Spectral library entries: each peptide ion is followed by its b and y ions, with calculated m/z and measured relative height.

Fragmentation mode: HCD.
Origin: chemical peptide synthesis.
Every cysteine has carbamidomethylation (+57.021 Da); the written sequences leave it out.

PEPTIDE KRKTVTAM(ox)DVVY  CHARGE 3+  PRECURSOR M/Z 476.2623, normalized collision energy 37
182.0812 <100%> <y1>
281.1496 <9%> <y2>
285.2033 <3%> <b2>
307.2108 <1%> <b5 2+>
357.7347 <4%> <b6 2+>
393.2532 <20%> <b7 2+>
413.2983 <2%> <b3>
466.7709 <20%> <b8 2+>
514.3460 <2%> <b4>
524.2844 <76%> <b9 2+>
573.8186 <16%> <b10 2+>
613.4144 <10%> <b5>
623.3528 <3%> <b11 2+>
714.4621 <7%> <b6>
785.4992 <10%> <b7>
932.5346 <3%> <b8>
1047.5615 <7%> <b9>

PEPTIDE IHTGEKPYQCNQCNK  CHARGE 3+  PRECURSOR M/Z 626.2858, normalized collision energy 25
147.1128 <1%> <y1>
251.1503 <47%> <b2>
261.1557 <2%> <y2>
352.1979 <6%> <b3>
382.2085 <1%> <b7 2+>
409.2194 <1%> <b4>
412.1629 <1%> <y6 2+>
421.1864 <2%> <y3>
463.7402 <1%> <b8 2+>
476.1922 <1%> <y7 2+>
527.7695 <1%> <b9 2+>
538.2620 <1%> <b5>
549.2449 <1%> <y4>
606.2502 <4%> <y9 2+>
607.7848 <1%> <b10 2+>
663.2879 <2%> <y5>
664.8062 <1%> <b11 2+>
666.3569 <1%> <b6>
670.2977 <4%> <y10 2+>
728.8355 <2%> <b12 2+>
734.8190 <1%> <y11 2+>
763.3298 <17%> <y12 2+>
808.8508 <1%> <b13 2+>
813.8536 <100%> <y13 2+>
823.3185 <4%> <y6>
865.8723 <1%> <b14 2+>
882.3831 <2%> <y14 2+>
926.4730 <1%> <b8>
951.3771 <2%> <y7>
1054.5316 <1%> <b9>
1114.4404 <1%> <y8>
1211.4932 <5%> <y9>
1328.6052 <1%> <b11>

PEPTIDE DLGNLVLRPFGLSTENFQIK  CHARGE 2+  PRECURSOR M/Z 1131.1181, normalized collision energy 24
260.1969 <18%> <y2>
388.2554 <14%> <y3>
513.2667 <15%> <b5>
535.3239 <16%> <y4>
612.3351 <12%> <b6>
649.3668 <20%> <y5>
863.9598 <9%> <b16 2+>
881.5203 <31%> <b8>
937.4940 <23%> <b17 2+>
966.4891 <11%> <y8>
1001.5233 <34%> <b18 2+>
1017.0626 <15%> <y18 2+>
1058.0653 <36%> <b19 2+>
1073.6046 <100%> <y19 2+>
1125.6415 <10%> <b10>
1295.7471 <14%> <b12>
1380.7158 <29%> <y12>
1536.8169 <13%> <y13>
1612.8694 <23%> <b15>
1873.9807 <10%> <b17>

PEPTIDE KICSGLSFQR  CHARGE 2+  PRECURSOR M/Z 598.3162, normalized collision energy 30
175.1190 <11%> <y1>
242.1863 <11%> <b2>
303.1775 <2%> <y2>
402.2169 <5%> <b3>
450.2459 <4%> <y3>
477.7267 <5%> <y8 2+>
489.2490 <2%> <b4>
534.2687 <4%> <y9 2+>
537.2780 <12%> <y4>
546.2704 <1%> <b5>
650.3621 <5%> <y5>
659.3545 <3%> <b6>
707.3835 <17%> <y6>
746.3865 <2%> <b7>
794.4155 <33%> <y7>
893.4550 <2%> <b8>
954.4462 <100%> <y8>
1021.5135 <2%> <b9>
1067.5303 <35%> <y9>

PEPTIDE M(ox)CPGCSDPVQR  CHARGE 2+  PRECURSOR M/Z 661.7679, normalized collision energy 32
175.1190 <6%> <y1>
303.1775 <4%> <y2>
308.0733 <34%> <b2>
405.1261 <2%> <b3>
499.2987 <50%> <y4>
508.2349 <35%> <y9 2+>
588.2502 <4%> <y10 2+>
614.3256 <4%> <y5>
622.1782 <2%> <b5>
701.3577 <12%> <y6>
861.3883 <6%> <y7>
918.4098 <12%> <y8>
1015.4626 <100%> <y9>
1175.4932 <5%> <y10>

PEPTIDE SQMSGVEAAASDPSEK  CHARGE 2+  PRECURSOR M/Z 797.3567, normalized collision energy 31
216.0979 <85%> <b2>
347.1384 <12%> <b3>
460.2402 <100%> <y4>
662.2991 <20%> <y6>
733.3363 <25%> <y7>
804.3734 <31%> <y8>
875.4105 <42%> <y9>
1004.4531 <54%> <y10>
1103.5215 <10%> <y11>
1160.5430 <37%> <y12>
1247.5750 <49%> <y13>
1378.6155 <19%> <y14>

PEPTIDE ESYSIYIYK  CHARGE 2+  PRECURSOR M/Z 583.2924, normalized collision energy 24
147.1128 <9%> <y1>
217.0819 <6%> <b2>
310.1761 <20%> <y2>
380.1452 <1%> <b3>
393.7234 <1%> <y6 2+>
423.2602 <10%> <y3>
467.1772 <3%> <b4>
475.2551 <9%> <y7 2+>
518.7711 <1%> <y8 2+>
580.2613 <1%> <b5>
586.3235 <100%> <y4>
699.4076 <19%> <y5>
743.3246 <1%> <b6>
786.4396 <28%> <y6>
856.4087 <1%> <b7>
949.5029 <15%> <y7>
1019.4720 <1%> <b8>
1036.5350 <3%> <y8>

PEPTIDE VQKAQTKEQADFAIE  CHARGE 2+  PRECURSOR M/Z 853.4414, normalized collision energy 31
148.0604 <12%> <y1>
228.1343 <79%> <b2>
261.1445 <43%> <y2>
356.2292 <11%> <b3>
427.2664 <25%> <b4>
479.2500 <4%> <y4>
521.2880 <3%> <b9 2+>
555.3250 <25%> <b5>
556.8066 <11%> <b10 2+>
614.3200 <33%> <b11 2+>
656.3726 <14%> <b6>
687.8542 <37%> <b12 2+>
723.3728 <100%> <b13 2+>
739.8779 <12%> <y13 2+>
779.9149 <33%> <b14 2+>
784.4676 <7%> <b7>
803.9072 <3%> <y14 2+>
913.5101 <8%> <b8>
1041.5687 <13%> <b9>
1050.5103 <4%> <y9>
1112.6058 <14%> <b10>
1151.5579 <8%> <y10>
1227.6328 <24%> <b11>
1279.6165 <5%> <y11>
1350.6536 <12%> <y12>
1374.7012 <7%> <b12>
1445.7383 <19%> <b13>
1478.7485 <11%> <y13>

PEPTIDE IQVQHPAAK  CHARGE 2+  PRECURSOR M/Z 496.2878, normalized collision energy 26
147.1128 <6%> <y1>
218.1499 <4%> <y2>
242.1499 <57%> <b2>
341.2183 <7%> <b3>
375.7165 <3%> <y7 2+>
386.2398 <25%> <y4>
439.7458 <21%> <y8 2+>
523.2987 <14%> <y5>
606.3358 <9%> <b5>
651.3573 <22%> <y6>
750.4257 <100%> <y7>
774.4257 <3%> <b7>
845.4628 <5%> <b8>
878.4843 <8%> <y8>

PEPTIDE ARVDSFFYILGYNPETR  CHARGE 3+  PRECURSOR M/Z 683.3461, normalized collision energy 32
175.1190 <6%> <y1>
251.6346 <1%> <y4 2+>
276.1666 <8%> <y2>
390.1878 <1%> <y6 2+>
412.2085 <4%> <b7 2+>
442.2408 <3%> <b4>
475.2405 <1%> <y8 2+>
493.7402 <6%> <b8 2+>
502.2620 <20%> <y4>
550.2822 <1%> <b9 2+>
616.3049 <17%> <y5>
676.3413 <13%> <b6>
779.3682 <22%> <y6>
823.4097 <46%> <b7>
836.3897 <100%> <y7>
949.4738 <41%> <y8>
986.4730 <57%> <b8>
1062.5579 <5%> <y9>
1099.5571 <28%> <b9>
1225.6212 <1%> <y10>
1269.6626 <4%> <b11>

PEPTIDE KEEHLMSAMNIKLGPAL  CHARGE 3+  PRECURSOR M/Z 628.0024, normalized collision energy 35
132.1019 <58%> <y1>
203.1390 <11%> <y2>
300.1918 <34%> <y3>
319.1689 <38%> <b5 2+>
357.2133 <32%> <y4>
384.6891 <21%> <b6 2+>
387.1874 <8%> <b3>
428.2051 <48%> <b7 2+>
463.7237 <37%> <b8 2+>
470.2973 <23%> <y5>
524.2463 <100%> <b4>
529.2439 <11%> <b9 2+>
586.2654 <26%> <b10 2+>
598.3923 <89%> <y6>
637.3304 <66%> <b5>
711.4763 <31%> <y7>
768.3709 <22%> <b6>
791.9077 <7%> <b14 2+>
825.5193 <47%> <y8>
855.4029 <10%> <b7>
926.4400 <49%> <b8>
956.5598 <19%> <y9>
1027.5969 <8%> <y10>
1057.4805 <16%> <b9>
1114.6289 <9%> <y11>
1171.5234 <18%> <b10>
1284.6075 <8%> <b11>